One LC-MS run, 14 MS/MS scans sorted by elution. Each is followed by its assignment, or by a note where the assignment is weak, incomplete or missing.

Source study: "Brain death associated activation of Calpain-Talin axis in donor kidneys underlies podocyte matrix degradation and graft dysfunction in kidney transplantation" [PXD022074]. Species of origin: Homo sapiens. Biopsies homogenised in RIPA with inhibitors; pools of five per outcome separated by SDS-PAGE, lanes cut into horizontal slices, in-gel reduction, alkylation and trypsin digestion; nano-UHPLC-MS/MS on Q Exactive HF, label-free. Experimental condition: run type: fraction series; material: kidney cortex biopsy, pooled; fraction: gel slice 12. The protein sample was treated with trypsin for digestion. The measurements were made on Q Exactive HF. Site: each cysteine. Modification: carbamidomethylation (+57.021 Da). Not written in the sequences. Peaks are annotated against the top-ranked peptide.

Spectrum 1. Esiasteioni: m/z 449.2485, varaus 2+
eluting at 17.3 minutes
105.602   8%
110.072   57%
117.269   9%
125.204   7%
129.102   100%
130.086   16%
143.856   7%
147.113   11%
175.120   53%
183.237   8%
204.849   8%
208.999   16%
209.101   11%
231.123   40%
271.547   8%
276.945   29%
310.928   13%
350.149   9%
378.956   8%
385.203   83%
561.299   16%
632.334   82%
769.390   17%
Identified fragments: 175.120 -> y(1); 561.299 -> y(4); 632.334 -> y(5); 769.390 -> y(6); 385.203 -> y(6)^2; 209.101 -> int HA; 110.072 -> imm. H
Sequence: KHAEKER
Confidence: fairly confident, 85%
Not ruled out: none
PTMs: none
Mass error: -0.4 ppm
Source protein: Band 4.1-like protein 5 (EPB41L5, Q9HCM4)

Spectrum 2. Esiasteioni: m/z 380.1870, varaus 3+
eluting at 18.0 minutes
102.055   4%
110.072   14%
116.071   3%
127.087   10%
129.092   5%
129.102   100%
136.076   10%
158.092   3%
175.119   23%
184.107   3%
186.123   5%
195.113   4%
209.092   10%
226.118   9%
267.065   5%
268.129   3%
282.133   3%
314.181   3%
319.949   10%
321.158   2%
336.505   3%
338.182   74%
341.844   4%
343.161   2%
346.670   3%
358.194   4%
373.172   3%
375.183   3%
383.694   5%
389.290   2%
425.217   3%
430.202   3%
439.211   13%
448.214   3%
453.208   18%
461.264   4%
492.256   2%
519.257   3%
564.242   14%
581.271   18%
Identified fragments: 175.119 -> y(1); 338.182 -> y(2); 453.208 -> y(3); 581.271 -> y(4); 383.694 -> y(6)^2; 448.214 -> y(7)^2; 341.844 -> y(8)^3; 373.172 -> b(3); 158.092 -> y(1)-17; 321.158 -> y(2)-17; 564.242 -> y(4)-17; 282.133 -> y(4)-18^2; 346.670 -> y(5)-17^2; 375.183 -> y(6)-17^2; 439.211 -> y(7)-18^2; 226.118 -> b(2)-18; 186.123 -> int GK; 314.181 -> int GKQ; 102.055 -> imm. E; 136.076 -> imm. Y
Sequence: DKEGKQDYR
Confidence: confident, 98%
Not ruled out: none
PTMs: none
Mass error: -2.0 ppm
Source protein: Glutamyl-tRNA(Gln) amidotransferase subunit B, mitochondrial (GATB, O75879)

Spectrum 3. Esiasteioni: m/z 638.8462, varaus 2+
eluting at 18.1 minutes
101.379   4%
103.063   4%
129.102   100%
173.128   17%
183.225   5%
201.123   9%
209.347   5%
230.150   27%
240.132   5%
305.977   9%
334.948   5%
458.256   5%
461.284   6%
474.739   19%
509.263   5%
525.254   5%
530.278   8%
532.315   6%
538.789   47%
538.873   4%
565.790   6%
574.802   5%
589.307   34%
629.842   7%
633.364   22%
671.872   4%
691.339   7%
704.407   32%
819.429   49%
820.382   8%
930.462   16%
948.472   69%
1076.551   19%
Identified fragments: 461.284 -> y(4); 532.315 -> y(5); 633.364 -> y(6); 704.407 -> y(7); 819.429 -> y(8); 948.472 -> y(9); 474.739 -> y(9)^2; 1076.551 -> y(10); 538.789 -> y(10)^2; 589.307 -> y(11)^2; 201.123 -> b(2); 458.256 -> b(4); 565.790 -> b(11)^2; 129.102 -> y(1)-18; 930.462 -> y(9)-18; 530.278 -> y(10)-17^2; 173.128 -> a(2); 629.842 -> parent-18^2; 230.150 -> int TK
Sequence: VTKEDATAGTRK
Confidence: confident, 99%
Not ruled out: none
PTMs: none
Mass error: -0.3 ppm
Source protein: Dihydropyrimidinase (DPYS, Q14117)

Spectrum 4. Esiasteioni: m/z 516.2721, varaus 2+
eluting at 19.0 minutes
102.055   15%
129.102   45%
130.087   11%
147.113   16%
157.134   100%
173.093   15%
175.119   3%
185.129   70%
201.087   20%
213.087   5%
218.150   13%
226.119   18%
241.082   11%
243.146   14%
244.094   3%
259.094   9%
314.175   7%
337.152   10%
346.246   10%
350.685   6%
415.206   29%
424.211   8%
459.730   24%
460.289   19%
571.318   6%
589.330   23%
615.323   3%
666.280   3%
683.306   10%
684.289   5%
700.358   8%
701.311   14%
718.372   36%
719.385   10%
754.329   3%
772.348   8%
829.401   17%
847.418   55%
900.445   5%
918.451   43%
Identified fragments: 147.113 -> y(1); 218.150 -> y(2); 346.246 -> y(3); 460.289 -> y(4); 589.330 -> y(5); 718.372 -> y(6); 847.418 -> y(7); 424.211 -> y(7)^2; 918.451 -> y(8); 459.730 -> y(8)^2; 185.129 -> b(2); 314.175 -> b(3); 129.102 -> y(1)-18; 130.087 -> y(1)-17; 571.318 -> y(5)-18; 700.358 -> y(6)-18; 350.685 -> y(6)-18^2; 829.401 -> y(7)-18; 415.206 -> y(7)-18^2; 900.445 -> y(8)-18; 157.134 -> a(2); 173.093 -> int AE-28; 201.087 -> int AE; 241.082 -> int EE-18; 243.146 -> int NK; 244.094 -> int EN; 259.094 -> int EE; 102.055 -> imm. E
Sequence: LAEEENKAK
Confidence: confident, 99%
Not ruled out: none
PTMs: none
Mass error: +0.2 ppm
Source protein: Peptidyl-prolyl cis-trans isomerase FKBP4 (FKBP4, Q02790)

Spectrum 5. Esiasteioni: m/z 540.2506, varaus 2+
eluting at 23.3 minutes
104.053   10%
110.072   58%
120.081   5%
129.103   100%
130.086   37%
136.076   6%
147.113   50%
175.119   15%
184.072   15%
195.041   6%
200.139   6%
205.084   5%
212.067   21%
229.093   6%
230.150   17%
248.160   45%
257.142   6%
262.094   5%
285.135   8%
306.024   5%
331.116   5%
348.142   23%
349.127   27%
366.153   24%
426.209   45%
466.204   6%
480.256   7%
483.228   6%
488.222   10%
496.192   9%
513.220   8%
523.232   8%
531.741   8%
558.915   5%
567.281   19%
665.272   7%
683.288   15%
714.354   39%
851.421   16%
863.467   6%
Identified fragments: 147.113 -> y(1); 248.160 -> y(2); 480.256 -> y(4); 567.281 -> y(5); 714.354 -> y(6); 851.421 -> y(7); 426.209 -> y(7)^2; 483.228 -> y(8)^2; 229.093 -> b(2); 366.153 -> b(3); 513.220 -> b(4); 129.103 -> y(1)-18; 130.086 -> y(1)-17; 230.150 -> y(2)-18; 212.067 -> b(2)-17; 348.142 -> b(3)-18; 349.127 -> b(3)-17; 496.192 -> b(4)-17; 683.288 -> b(6)-18; 531.741 -> parent-17^2; 257.142 -> int HF-28; 285.135 -> int HF; 104.053 -> imm. M; 110.072 -> imm. H; 120.081 -> imm. F
Sequence: NNHFSTMTK
Confidence: confident, 99%
Not ruled out: none
PTMs: none
Mass error: +0.1 ppm

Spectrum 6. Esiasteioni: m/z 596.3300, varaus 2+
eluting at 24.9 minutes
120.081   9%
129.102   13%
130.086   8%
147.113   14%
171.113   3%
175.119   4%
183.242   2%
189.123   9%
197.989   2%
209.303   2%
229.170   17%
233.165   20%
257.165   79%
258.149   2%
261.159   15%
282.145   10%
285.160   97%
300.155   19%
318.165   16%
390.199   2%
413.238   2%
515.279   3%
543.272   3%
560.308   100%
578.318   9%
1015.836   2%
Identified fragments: 147.113 -> y(1); 261.159 -> y(2); 390.199 -> y(3); 171.113 -> b(2); 285.160 -> b(3); 129.102 -> y(1)-18; 130.086 -> y(1)-17; 257.165 -> a(3); 120.081 -> imm. F
Sequence: VANKKNFENK
Confidence: tentative, 50%
Not ruled out: none

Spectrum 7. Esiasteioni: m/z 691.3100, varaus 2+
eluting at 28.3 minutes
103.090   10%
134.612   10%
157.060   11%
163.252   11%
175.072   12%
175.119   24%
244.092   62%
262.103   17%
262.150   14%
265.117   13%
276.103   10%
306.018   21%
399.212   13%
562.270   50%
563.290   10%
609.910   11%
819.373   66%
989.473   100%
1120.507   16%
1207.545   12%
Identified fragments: 175.119 -> y(1); 262.150 -> y(2); 399.212 -> y(3); 562.270 -> y(4); 819.373 -> y(6); 989.473 -> y(8); 1120.507 -> y(9); 1207.545 -> y(10); 175.072 -> b(2); 262.103 -> b(3); 157.060 -> b(2)-18; 244.092 -> b(3)-18; 276.103 -> int SMG
Sequence: SSSMGLQEYHSR
Confidence: confident, 99%
Not ruled out: none
PTMs: none
Mass error: -2.7 ppm
Source protein: Rab11 family-interacting protein 3 (RAB11FIP3, O75154)

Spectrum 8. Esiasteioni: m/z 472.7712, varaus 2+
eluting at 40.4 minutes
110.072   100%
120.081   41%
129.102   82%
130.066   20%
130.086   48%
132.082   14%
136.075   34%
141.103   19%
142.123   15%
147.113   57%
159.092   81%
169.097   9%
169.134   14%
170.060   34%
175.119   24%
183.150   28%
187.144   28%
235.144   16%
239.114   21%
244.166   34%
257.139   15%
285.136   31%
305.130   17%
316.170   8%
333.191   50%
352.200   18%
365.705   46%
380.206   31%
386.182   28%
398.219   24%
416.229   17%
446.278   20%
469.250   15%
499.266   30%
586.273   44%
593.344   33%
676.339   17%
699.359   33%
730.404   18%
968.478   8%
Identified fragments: 147.113 -> y(1); 333.191 -> y(2); 446.278 -> y(3); 593.344 -> y(4); 730.404 -> y(5); 365.705 -> y(5)^2; 416.229 -> y(6)^2; 352.200 -> b(3); 499.266 -> b(4); 129.102 -> y(1)-18; 130.086 -> y(1)-17; 187.144 -> a(2); 239.114 -> int TH; 257.139 -> int HF-28; 285.136 -> int HF; 386.182 -> int THF; 398.219 -> int HFI; 110.072 -> imm. H; 120.081 -> imm. F; 159.092 -> imm. W
Sequence: LTHFIWK
Confidence: confident, 99%
Not ruled out: none
PTMs: none
Mass error: -0.1 ppm
Source protein: Flavin-containing monooxygenase 5 (FMO5, P49326)

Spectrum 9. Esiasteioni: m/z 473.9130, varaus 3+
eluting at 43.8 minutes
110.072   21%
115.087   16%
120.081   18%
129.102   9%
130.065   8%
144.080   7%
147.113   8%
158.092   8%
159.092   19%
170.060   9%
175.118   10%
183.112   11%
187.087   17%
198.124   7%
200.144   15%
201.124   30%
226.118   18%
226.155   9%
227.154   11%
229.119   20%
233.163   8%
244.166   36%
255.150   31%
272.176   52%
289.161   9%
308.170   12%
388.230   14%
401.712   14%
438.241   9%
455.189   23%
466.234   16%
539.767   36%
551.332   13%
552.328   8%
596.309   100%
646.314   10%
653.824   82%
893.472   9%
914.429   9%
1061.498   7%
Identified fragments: 175.118 -> y(1); 289.161 -> y(3); 388.230 -> y(4); 646.314 -> y(6); 401.712 -> y(7)^2; 466.234 -> y(8)^2; 539.767 -> y(9)^2; 596.309 -> y(10)^2; 653.824 -> y(11)^2; 229.119 -> b(2); 158.092 -> y(1)-17; 914.429 -> y(8)-17; 1061.498 -> y(9)-17; 201.124 -> a(2); 120.081 -> imm. F
Sequence: IDLFEREEVGGR
Confidence: confident, 99%
Not ruled out: none
PTMs: none
Mass error: +1.3 ppm
Source protein: Prenylcysteine oxidase 1 (PCYOX1, Q9UHG3)

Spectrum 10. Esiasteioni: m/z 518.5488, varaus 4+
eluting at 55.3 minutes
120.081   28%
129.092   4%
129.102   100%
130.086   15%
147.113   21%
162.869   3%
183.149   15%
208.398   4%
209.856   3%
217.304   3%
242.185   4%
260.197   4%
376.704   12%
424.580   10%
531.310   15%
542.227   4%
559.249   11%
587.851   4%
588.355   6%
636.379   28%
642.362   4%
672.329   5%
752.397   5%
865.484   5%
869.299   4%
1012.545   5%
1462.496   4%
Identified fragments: 147.113 -> y(1); 260.197 -> y(2); 531.310 -> y(9)^2; 587.851 -> y(10)^2; 636.379 -> y(11)^2; 424.580 -> y(11)^3; 559.249 -> b(4); 672.329 -> b(5); 642.362 -> b(16)^3; 129.102 -> y(1)-18; 130.086 -> y(1)-17; 242.185 -> y(2)-18; 542.227 -> b(4)-17; 120.081 -> imm. F; 588.355 -> y(10)^2 iso1
Sequence: KEWDLKPIADRAQIFLK
Confidence: fairly confident, 90%
Not ruled out: none
PTMs: none
Mass error: +1.7 ppm
Source protein: Delta-1-pyrroline-5-carboxylate dehydrogenase, mitochondrial (ALDH4A1, P30038)

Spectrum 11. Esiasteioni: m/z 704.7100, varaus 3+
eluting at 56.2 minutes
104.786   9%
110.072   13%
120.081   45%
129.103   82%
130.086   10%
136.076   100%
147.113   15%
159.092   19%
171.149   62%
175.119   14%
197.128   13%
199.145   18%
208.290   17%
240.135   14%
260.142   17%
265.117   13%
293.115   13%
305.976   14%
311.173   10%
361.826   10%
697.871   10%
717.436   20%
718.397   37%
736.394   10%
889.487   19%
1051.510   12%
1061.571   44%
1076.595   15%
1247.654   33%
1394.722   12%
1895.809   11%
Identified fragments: 175.119 -> y(1); 717.436 -> y(6); 889.487 -> y(8); 1061.571 -> y(10); 1247.654 -> y(12); 1394.722 -> y(13); 697.871 -> y(13)^2; 199.145 -> b(2); 171.149 -> a(2); 265.117 -> int YE-28; 293.115 -> int YE; 120.081 -> imm. F; 136.076 -> imm. Y
Sequence: VVYEAGVFSVTAGDGKFIPR
Confidence: fairly confident, 90%
Not ruled out: none
PTMs: none
Mass error: +1.4 ppm
Source protein: Dihydropyrimidinase (DPYS, Q14117)

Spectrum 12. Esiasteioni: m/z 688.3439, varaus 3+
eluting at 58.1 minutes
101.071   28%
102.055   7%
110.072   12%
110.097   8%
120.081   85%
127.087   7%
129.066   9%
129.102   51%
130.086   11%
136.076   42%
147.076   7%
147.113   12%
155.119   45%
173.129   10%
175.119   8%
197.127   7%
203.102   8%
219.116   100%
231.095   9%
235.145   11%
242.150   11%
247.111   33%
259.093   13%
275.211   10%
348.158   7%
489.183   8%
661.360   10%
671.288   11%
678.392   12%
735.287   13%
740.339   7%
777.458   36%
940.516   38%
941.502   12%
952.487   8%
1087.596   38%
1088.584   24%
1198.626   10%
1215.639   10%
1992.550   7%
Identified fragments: 147.113 -> y(1); 275.211 -> y(2); 678.392 -> y(5); 777.458 -> y(6); 940.516 -> y(7); 1087.596 -> y(8); 1215.639 -> y(9); 247.111 -> b(2); 348.158 -> b(3); 735.287 -> b(6); 129.102 -> y(1)-18; 130.086 -> y(1)-17; 661.360 -> y(5)-17; 1198.626 -> y(9)-17; 671.288 -> b(6)-64; 219.116 -> a(2); 203.102 -> int TE-28; 231.095 -> int TE; 242.150 -> int IQ; 259.093 -> int EE; 489.183 -> int TEEE; 101.071 -> imm. Q; 102.055 -> imm. E; 120.081 -> imm. F; 136.076 -> imm. Y
Sequence: M(+15.99)VTEEEIQFYVQQFKK
Confidence: confident, 99%
Not ruled out: none
PTMs: oxidation on M1
Mass error: +0.8 ppm
Source protein: Bifunctional epoxide hydrolase 2 (EPHX2, P34913)

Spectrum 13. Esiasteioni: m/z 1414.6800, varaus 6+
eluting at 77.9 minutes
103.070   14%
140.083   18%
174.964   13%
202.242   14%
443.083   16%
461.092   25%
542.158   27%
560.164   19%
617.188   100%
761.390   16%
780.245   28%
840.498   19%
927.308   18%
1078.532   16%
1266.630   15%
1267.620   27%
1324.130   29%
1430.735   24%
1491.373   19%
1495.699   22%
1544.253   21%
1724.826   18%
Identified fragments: no ion series assigned
Sequence: no confident match

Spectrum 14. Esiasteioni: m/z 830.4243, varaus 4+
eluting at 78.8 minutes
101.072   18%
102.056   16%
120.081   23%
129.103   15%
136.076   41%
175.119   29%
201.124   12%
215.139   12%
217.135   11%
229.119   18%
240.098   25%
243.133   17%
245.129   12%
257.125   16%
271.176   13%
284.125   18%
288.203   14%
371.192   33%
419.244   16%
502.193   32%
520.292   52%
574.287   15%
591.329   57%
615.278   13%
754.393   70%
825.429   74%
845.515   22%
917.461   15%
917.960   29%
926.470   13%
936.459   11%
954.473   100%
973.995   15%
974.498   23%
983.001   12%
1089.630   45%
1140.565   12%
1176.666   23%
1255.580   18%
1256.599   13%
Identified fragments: 175.119 -> y(1); 288.203 -> y(2); 419.244 -> y(3); 520.292 -> y(4); 591.329 -> y(5); 754.393 -> y(6); 825.429 -> y(7); 954.473 -> y(8); 1140.565 -> y(10); 257.125 -> b(2); 926.470 -> b(15)^2; 271.176 -> y(2)-17; 936.459 -> y(8)-18; 240.098 -> b(2)-17; 502.193 -> b(4)-17; 615.278 -> b(5)-17; 917.461 -> b(15)-18^2; 917.960 -> b(15)-17^2; 974.498 -> b(16)-17^2; 101.072 -> a(1); 201.124 -> int TV; 215.139 -> int LE-28; 217.135 -> int PF-28; 229.119 -> int DL; 243.133 -> int LE; 245.129 -> int PF; 574.287 -> int PFTVE; 102.056 -> imm. E; 120.081 -> imm. F; 136.076 -> imm. Y
Sequence: QQFDLENKFKPFTVEIVDSVEAYATMLR
Confidence: fairly confident, 90%
Not ruled out: none
PTMs: none
Mass error: +1.2 ppm
Source protein: Phosphoglucomutase-1 (PGM1, P36871)